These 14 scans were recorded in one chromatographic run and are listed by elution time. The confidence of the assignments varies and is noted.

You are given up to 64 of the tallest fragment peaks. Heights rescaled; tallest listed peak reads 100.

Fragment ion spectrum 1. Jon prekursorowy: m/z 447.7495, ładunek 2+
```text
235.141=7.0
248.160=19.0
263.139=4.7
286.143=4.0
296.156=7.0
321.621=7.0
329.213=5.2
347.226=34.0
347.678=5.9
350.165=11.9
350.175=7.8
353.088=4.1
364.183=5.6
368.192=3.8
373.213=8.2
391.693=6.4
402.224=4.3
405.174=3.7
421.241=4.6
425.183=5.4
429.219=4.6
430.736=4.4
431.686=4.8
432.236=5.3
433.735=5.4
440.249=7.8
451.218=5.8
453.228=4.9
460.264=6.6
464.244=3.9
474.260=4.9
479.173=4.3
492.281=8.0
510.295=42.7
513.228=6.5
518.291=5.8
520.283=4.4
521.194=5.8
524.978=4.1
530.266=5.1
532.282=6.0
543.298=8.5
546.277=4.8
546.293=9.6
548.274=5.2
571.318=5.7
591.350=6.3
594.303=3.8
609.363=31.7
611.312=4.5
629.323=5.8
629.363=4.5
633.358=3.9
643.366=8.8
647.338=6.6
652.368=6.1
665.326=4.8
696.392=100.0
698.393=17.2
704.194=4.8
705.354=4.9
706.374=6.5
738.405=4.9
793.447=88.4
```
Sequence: TPSVYVTK
How sure: 0.99
Explained intensity: 58%
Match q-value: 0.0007
Cleavage: one end was not made by the enzyme
Identified fragments: y2 (248.160); int VY (263.139); b3 (286.143); y3-18 (329.213); y3 (347.226); int SVY (350.175); y4-18 (492.281); y4 (510.295); b5-18 (530.266); int PSVYV (546.293); b5 (548.274); y5-18 (591.350); y5 (609.363); b6-18 (629.323); b6 (647.338); y6 (696.392); y7 (793.447)

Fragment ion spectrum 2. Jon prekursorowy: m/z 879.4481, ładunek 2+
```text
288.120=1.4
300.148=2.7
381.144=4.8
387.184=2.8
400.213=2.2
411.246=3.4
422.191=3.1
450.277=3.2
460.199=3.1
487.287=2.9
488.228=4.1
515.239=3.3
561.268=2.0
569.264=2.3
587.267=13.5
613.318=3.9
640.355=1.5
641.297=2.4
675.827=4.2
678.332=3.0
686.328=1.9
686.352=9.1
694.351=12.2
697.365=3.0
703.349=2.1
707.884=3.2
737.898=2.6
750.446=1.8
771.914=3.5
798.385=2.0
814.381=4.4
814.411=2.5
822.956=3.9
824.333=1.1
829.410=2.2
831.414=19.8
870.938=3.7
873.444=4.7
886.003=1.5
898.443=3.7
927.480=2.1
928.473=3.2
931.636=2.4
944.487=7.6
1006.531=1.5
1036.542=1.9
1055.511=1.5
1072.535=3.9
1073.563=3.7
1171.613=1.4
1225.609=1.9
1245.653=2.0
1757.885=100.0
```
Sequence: DTAVEAVQIHGGNGYVK
How sure: 0.90
Explained intensity: 32%
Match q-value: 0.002
Cleavage: one end was not made by the enzyme
Identified fragments: b3 (288.120); b4 (387.184); b6-18 (569.264); b6 (587.267); y12-17^2 (613.318); b7 (686.328); y13^2 (686.352); y7 (694.351); b8 (814.381); y8 (831.414); precursor-17^2 (870.938); b9 (927.480); y9 (944.487); y10-17 (1055.511); y10 (1072.535); y11 (1171.613); y12-17 (1225.609)

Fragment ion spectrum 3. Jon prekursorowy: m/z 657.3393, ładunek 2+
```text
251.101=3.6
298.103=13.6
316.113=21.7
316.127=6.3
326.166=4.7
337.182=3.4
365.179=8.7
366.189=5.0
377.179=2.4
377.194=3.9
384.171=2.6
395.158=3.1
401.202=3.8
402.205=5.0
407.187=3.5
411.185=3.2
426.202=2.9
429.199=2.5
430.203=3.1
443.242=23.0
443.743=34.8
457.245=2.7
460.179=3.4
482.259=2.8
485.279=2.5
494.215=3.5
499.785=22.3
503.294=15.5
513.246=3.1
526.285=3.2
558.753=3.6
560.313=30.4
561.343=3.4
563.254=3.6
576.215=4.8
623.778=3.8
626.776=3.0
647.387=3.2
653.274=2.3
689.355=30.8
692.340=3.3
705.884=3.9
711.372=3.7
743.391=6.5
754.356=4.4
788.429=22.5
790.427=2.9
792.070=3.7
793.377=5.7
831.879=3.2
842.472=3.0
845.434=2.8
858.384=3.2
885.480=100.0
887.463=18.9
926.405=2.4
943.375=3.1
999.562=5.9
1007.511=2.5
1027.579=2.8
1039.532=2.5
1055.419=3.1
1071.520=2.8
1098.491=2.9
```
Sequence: EGQ(deam)LPVEGTINR
How sure: 0.95
Explained intensity: 58%
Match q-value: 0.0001
Identified fragments: b3-18 (298.103); b3 (316.113); a4 (401.202); b4-18 (411.185); b4 (429.199); y8^2 (443.242); y4-18 (485.279); y9^2 (499.785); y4 (503.294); y5 (560.313); y6 (689.355); b7 (754.356); y7 (788.429); b8-18 (793.377); y8 (885.480); b10-18 (1007.511)

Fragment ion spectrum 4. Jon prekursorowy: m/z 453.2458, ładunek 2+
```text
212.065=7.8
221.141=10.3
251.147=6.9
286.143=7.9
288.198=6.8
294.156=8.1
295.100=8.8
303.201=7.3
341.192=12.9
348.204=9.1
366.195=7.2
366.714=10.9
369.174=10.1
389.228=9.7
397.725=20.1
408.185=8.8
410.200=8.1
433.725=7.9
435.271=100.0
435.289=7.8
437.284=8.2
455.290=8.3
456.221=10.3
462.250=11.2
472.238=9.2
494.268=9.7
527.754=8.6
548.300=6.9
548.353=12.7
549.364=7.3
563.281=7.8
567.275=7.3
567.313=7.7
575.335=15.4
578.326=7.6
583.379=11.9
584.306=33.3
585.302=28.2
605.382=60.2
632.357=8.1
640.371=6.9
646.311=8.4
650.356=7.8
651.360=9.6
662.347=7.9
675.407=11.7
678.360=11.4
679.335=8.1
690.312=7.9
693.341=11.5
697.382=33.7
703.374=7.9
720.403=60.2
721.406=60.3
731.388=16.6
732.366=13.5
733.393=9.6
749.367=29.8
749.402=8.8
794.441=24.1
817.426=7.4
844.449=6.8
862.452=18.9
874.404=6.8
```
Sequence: ANN(deam)GLFIR
How sure: 0.99
Explained intensity: 27%
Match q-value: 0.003
Species: Flavobacterium johnsoniae
Identified fragments: y2 (288.198); y3 (435.271); y4 (548.353); y5 (605.382); y6-17 (703.374); y6 (720.403); y7-17 (817.426)

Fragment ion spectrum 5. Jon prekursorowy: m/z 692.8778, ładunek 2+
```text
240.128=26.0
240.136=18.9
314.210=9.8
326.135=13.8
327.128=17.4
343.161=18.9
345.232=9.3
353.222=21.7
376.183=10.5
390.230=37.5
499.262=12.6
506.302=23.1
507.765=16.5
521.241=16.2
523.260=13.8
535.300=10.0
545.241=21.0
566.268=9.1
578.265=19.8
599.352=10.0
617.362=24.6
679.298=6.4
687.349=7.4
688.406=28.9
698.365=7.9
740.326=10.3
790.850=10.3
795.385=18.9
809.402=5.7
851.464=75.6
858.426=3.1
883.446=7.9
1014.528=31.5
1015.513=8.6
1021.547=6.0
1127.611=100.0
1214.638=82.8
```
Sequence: GISLYYANLDKK
How sure: 0.99
Explained intensity: 63%
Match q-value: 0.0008
Species: Flavobacterium johnsoniae
Cleavage: one end was not made by the enzyme
Identified fragments: b3-18 (240.136); int ISL (314.210); int NLD (343.161); b4-18 (353.222); y3 (390.230); y8-17^2 (499.262); y8^2 (507.765); y5-18 (599.352); y5 (617.362); y6 (688.406); y7 (851.464); y8 (1014.528); y9 (1127.611); y10 (1214.638)

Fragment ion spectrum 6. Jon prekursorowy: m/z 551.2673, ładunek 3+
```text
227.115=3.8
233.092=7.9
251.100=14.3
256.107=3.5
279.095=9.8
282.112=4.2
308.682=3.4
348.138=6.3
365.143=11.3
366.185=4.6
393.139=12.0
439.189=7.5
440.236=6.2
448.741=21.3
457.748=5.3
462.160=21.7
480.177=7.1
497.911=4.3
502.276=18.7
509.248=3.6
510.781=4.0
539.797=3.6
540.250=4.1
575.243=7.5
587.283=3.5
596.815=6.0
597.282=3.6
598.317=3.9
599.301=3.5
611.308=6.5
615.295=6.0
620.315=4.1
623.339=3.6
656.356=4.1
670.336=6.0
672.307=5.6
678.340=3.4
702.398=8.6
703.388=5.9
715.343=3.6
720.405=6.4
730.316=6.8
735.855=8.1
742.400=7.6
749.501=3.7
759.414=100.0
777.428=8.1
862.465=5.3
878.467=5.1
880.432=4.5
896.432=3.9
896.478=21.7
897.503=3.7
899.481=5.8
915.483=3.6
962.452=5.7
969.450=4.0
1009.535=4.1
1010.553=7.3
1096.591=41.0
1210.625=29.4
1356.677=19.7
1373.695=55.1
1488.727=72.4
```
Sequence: not identified

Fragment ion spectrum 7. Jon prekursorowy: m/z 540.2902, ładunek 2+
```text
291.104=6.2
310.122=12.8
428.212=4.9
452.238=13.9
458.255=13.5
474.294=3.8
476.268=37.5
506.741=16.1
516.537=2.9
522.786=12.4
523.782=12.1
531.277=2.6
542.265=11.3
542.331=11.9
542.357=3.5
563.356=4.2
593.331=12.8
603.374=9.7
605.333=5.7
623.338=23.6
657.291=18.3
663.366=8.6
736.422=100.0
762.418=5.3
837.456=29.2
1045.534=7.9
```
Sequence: NQTLFSELK
How sure: 0.98
Explained intensity: 54%
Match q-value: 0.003
Cleavage: one end was not made by the enzyme
Identified fragments: y4-18 (458.255); y4 (476.268); precursor-18^2 (531.277); y5-18 (605.333); y5 (623.338); y6 (736.422); y7 (837.456)

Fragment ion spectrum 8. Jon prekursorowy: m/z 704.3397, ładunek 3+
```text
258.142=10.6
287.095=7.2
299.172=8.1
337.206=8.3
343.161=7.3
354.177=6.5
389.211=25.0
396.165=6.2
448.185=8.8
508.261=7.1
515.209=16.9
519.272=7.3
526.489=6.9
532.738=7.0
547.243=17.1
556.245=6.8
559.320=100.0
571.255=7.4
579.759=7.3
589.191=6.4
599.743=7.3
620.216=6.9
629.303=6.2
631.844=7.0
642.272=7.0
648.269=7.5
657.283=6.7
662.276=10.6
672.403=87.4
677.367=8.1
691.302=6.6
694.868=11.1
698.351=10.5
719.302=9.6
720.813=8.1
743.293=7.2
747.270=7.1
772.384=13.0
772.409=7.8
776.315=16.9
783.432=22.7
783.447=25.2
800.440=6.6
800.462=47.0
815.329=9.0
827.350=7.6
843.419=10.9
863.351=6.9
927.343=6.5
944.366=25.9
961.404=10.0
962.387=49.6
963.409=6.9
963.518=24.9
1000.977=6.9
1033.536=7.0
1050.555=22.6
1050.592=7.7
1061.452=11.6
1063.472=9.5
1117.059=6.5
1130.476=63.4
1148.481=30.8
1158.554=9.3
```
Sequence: LGDNN(deam)GFGGEVSYQLGLNQK
How sure: 0.85
Other contenders: LGDN(deam)NGFGGEVSYQLGLNQK, 0.10
Same sequence; the site is what is uncertain.
Explained intensity: 62%
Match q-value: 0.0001
Identified fragments (top candidate): a3 (258.142); int QLG (299.172); int GGEV (343.161); y3 (389.211); b5 (515.209); y5 (559.320); y6 (672.403); a7 (691.302); b7 (719.302); b8 (776.315); y7-17 (783.432); y7 (800.462); b9-18 (815.329); b10-18 (944.366); b10 (962.387); y8 (963.518); y9-17 (1033.536); y9 (1050.555); b11 (1061.452); b12-18 (1130.476); b12 (1148.481)

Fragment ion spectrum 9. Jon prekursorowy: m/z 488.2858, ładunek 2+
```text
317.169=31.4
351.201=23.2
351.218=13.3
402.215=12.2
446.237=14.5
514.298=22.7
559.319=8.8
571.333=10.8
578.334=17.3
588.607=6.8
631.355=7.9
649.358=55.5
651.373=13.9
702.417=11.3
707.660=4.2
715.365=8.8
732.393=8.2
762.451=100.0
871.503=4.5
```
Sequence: NVLANIFGK
How sure: 0.99
Explained intensity: 56%
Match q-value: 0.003
Cleavage: one end was not made by the enzyme
Identified fragments: y3 (351.201); int ANIF (446.237); y5 (578.334); y6 (649.358); y7 (762.451)

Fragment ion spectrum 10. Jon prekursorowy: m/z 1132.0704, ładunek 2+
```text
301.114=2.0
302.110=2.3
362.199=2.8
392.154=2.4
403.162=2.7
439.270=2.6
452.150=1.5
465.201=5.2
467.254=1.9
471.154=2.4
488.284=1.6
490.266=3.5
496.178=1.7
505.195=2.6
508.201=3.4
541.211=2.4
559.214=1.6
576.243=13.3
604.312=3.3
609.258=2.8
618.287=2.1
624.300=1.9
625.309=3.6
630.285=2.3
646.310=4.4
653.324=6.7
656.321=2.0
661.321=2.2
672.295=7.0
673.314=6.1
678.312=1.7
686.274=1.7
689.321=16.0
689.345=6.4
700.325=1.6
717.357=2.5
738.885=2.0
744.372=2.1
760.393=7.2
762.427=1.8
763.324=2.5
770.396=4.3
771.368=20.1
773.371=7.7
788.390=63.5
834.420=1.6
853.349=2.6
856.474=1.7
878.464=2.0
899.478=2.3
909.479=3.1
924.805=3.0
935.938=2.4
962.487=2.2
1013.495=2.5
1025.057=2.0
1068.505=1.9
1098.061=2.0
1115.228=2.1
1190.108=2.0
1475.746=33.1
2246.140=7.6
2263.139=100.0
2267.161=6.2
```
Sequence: ANDFQIVPQAGLAGEVYQTNK
How sure: 0.90
Explained intensity: 68%
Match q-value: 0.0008
Species: Flavobacterium johnsoniae
Cleavage: one end was not made by the enzyme
Identified fragments: b3 (301.114); y3 (362.199); int FQIV (488.284); y4 (490.266); b5-17 (559.214); b5 (576.243); y5 (653.324); b6-17 (672.295); b6 (689.321); a7 (760.393); b7-18 (770.396); b7-17 (771.368); b7 (788.390); y17-18^2 (899.478); b9 (1013.495); y14 (1475.746); precursor (2263.139)

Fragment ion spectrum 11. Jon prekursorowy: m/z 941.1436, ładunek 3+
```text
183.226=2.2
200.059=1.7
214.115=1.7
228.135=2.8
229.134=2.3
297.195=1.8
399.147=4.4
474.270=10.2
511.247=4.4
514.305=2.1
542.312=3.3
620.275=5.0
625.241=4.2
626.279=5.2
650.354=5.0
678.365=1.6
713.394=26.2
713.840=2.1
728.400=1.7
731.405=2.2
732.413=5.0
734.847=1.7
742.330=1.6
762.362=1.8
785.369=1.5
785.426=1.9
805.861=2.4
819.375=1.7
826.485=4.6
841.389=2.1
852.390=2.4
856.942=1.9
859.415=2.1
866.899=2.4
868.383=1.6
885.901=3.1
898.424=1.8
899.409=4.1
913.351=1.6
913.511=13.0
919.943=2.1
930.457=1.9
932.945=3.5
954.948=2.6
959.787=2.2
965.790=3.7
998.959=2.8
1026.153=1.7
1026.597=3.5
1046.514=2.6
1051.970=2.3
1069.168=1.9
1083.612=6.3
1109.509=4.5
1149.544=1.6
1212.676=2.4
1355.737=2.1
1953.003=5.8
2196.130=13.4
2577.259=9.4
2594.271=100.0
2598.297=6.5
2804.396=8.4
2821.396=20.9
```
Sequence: NIPDADPESGLGSNVGSQGLSIGS(-h2o)LPTTR
How sure: 0.35
Identified fragments: b2 (228.135); a3 (297.195); y4 (474.270); b5 (511.247); y11^2 (542.312); b6 (626.279); y14^2 (678.365); y7 (713.394); y8 (826.485); b8 (852.390); y18^2 (856.942); y9 (913.511); y10 (1026.597); y11 (1083.612); b11 (1109.509); y14 (1355.737); y21-17 (1953.003); y23 (2196.130); y27-17 (2577.259); y27 (2594.271); precursor (2821.396)

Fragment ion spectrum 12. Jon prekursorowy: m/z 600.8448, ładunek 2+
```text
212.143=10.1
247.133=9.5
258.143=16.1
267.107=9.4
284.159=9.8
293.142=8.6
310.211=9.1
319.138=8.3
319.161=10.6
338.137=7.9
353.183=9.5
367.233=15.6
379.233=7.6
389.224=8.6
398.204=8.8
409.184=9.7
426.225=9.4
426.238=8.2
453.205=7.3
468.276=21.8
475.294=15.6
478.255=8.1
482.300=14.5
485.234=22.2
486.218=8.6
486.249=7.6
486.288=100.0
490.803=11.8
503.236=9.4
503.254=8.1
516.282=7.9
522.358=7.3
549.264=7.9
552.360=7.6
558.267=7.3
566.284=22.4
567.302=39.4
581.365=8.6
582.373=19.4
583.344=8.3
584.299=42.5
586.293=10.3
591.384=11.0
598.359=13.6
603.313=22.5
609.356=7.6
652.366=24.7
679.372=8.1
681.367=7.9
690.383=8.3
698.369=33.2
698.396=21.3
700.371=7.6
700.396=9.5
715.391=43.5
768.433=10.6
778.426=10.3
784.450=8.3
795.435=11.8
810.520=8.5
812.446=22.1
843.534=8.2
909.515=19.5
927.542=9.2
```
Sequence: NTSLSVLPIVGT
How sure: 0.65
Identified fragments: y3-18 (258.143); int VLP (310.211); int PIVG (367.233); b4-18 (398.204); y5-18 (468.276); b5-18 (485.234); b5-17 (486.218); y5 (486.288); b5 (503.254); y6-18 (581.365); b6-18 (584.299); b7-17 (698.369); b7 (715.391); b8-17 (795.435); b8 (812.446)

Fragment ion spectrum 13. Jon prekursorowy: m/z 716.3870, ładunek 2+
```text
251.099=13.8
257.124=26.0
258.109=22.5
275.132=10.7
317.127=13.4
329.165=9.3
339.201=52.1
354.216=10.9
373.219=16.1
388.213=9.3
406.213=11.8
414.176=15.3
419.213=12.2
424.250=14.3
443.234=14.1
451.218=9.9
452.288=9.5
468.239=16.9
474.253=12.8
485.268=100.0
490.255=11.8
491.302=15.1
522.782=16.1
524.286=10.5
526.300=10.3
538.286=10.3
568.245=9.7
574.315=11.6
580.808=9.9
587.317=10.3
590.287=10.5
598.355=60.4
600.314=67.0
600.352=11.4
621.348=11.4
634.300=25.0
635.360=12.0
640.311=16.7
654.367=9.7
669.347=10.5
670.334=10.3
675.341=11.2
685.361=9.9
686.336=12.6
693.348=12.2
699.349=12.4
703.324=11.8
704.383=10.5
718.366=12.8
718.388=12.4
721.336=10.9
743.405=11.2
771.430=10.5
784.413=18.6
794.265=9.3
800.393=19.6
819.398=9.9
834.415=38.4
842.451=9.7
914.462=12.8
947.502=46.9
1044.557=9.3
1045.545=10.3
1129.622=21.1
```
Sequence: FSIGINAMLPIQQ
How sure: 0.90
Explained intensity: 40%
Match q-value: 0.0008
Species: Flavobacterium johnsoniae
Cleavage: one end was not made by the enzyme
Identified fragments: y2-18 (257.124); y2-17 (258.109); y2 (275.132); int NAM (317.127); int PIQ (339.201); y3 (388.213); y4-17 (468.239); y4 (485.268); y5 (598.355); b7-18 (685.361); b7-17 (686.336); b8 (834.415); y8 (914.462); b9 (947.502); b10 (1044.557)

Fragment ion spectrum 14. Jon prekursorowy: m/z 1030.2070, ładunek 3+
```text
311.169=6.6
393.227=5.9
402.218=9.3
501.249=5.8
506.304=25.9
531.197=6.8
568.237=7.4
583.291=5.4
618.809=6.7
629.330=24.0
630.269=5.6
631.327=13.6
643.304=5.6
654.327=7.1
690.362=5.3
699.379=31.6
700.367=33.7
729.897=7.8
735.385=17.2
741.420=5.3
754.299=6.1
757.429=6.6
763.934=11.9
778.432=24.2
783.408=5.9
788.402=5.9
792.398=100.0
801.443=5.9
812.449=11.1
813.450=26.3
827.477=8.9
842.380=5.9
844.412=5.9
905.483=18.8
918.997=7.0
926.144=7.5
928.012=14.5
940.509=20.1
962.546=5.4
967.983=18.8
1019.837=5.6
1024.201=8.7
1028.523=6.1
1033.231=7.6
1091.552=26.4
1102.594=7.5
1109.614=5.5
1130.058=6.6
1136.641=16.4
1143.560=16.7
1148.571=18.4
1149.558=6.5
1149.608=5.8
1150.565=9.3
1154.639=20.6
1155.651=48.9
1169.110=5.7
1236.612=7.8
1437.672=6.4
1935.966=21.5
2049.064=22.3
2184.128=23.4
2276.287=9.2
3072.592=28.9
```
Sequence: APSSTAALLQTIPGFVVEASGGEIGNN(deam)LFAR
How sure: 0.50
Other contenders: APSSTAALLQTIPGFVVEASGGEIGN(deam)NLFAR, 0.35
Same sequence; the site is what is uncertain.
Identified fragments (top candidate): y5^2 (311.169); y3 (393.227); y4 (506.304); int PGFVVE (629.330); b8 (699.379); y6 (735.385); y7 (792.398); b9 (812.449); y8 (905.483); b10 (940.509); y19^2 (967.983); precursor-18^3 (1024.201); y10 (1091.552); y22-18^2 (1130.058); b12-18 (1136.641); y11 (1148.571); b12 (1154.639); b23 (2184.128)

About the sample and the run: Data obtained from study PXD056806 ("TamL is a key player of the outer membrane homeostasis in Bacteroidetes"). This one is from Flavobacterium johnsoniae. The proteins were cleaved with trypsin. Acquisition instrument: timsTOF Pro.